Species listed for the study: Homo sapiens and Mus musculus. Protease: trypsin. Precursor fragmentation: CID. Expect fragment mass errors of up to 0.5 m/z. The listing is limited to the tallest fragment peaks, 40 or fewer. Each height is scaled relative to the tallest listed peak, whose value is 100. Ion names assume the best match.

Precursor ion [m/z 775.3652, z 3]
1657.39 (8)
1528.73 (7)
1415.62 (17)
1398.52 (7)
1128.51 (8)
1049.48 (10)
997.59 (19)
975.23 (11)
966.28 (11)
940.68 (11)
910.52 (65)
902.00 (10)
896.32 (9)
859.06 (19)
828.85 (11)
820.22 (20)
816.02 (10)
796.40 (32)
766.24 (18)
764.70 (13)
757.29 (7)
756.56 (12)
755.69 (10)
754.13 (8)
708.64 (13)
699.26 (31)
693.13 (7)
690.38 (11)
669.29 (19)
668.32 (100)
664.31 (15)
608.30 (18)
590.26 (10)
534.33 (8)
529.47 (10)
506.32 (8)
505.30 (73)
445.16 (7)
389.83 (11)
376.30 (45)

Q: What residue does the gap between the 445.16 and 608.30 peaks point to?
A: Gap of 163.14 observed, consistent with residue mass 163.06 for tyrosine (Y).

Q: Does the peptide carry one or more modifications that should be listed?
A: Yes. Modification entry: a TMT 6/10/11-plex tag on K18.

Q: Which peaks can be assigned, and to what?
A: 376.30 (y(1) +K[+229.1629]), 505.30 (y(2) +E), 668.32 (y(3) +Y), 796.40 (y(4) +Q), 534.33 (y(7)^2+ +SAL), 859.06 (y(13)^2+), 940.68 (y(14)^2+ +Y), 445.16 (b(4)), 608.30 (b(5) +Y), 896.32 (b(8) +SSN), 1128.51 (b(10) +TM), 1415.62 (b(13) +ESA), 708.64 (b(13)^2+), 1528.73 (b(14) +L), 764.70 (b(14)^2+), 828.85 (b(15)^2+ +Q), 910.52 (b(16)^2+ +Y), 975.23 (b(17)^2+ +E), 590.26 (b(5)-H2O), 1398.52 (b(13)-NH3), 699.26 (b(13)-H2O^2+), 506.32 (y(2) M+1), 669.29 (y(3) M+1)

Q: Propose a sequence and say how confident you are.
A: DTLDYSSNTMESALQYEK[+229.1629]
Chance of being right: 99%

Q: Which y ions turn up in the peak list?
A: y1, y2, y3, y4, y7, y13 and y14.

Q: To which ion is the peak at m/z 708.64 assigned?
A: Assignment for m/z 708.64: b(13)^2+, i.e. the first 13 residues (DTLDYSSNTMESA), charge 2+.